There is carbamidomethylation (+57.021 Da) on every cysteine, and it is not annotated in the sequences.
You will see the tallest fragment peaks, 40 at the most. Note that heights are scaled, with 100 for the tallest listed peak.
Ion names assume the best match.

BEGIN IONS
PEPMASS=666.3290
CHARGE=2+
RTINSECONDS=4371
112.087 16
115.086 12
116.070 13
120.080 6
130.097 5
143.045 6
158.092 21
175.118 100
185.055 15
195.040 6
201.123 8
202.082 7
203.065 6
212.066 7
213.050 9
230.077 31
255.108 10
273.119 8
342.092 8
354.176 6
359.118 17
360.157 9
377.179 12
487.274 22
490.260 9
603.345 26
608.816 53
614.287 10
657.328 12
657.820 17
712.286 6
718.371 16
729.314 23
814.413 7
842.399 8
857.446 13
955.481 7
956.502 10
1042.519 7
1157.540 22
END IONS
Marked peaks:
175.118 → y1 +R
377.179 → y3 +SD
490.260 → y4 +I
603.345 → y5 +L
718.371 → y6 +D
487.274 → y8++ +VR
608.816 → y10++ +NE
230.077 → b2 +DN
359.118 → b3 +E
614.287 → b5 +VR
729.314 → b6 +D
842.399 → b7 +L
955.481 → b8 +I
1042.519 → b9 +S
1157.540 → b10 +D
158.092 → y1-NH3
273.119 → y2-NH3
857.446 → y7-NH3
212.066 → b2-H2O
213.050 → b2-NH3
342.092 → b3-NH3
712.286 → b6-NH3
202.082 → a2
657.328 → parent-H2O++
657.820 → parent-NH3++
185.055 → internal SD-H2O
201.123 → internal IS
203.065 → internal SD
112.087 → immonium R-NH3
Leading candidate: DNEVRDLISDR (confidence 99%)
Mods: none
Formula: C53H90N18O22
Monoisotopic mass: 1330.6477 Da
Error: -3.2 ppm
Bond coverage: 9 of 10
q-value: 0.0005
Protein's organism: Homo sapiens
Peptide ends: one end was not made by the enzyme
Order taken from the database: V4-R5

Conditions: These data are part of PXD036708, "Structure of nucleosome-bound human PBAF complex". The sample was prepared from Homo sapiens. PBAF (expressed in Expi293F cells) mixed 1:1 with acetylated nucleosome plus ADP-BeF3, cross-linked with DSS, acetone precipitated, reduced, alkylated, trypsin digested, C18 desalted; EASY-nLC, Q Exactive DDA, pLink2 analysis. Experimental condition: strain: Expi293F; material: purified recombinant PBAF complex bound to acetylated nucleosome; treatment: DSS cross-linking with ADP-BeF3. Proteins were digested with trypsin. Recorded with HCD fragmentation (instrument: Q Exactive).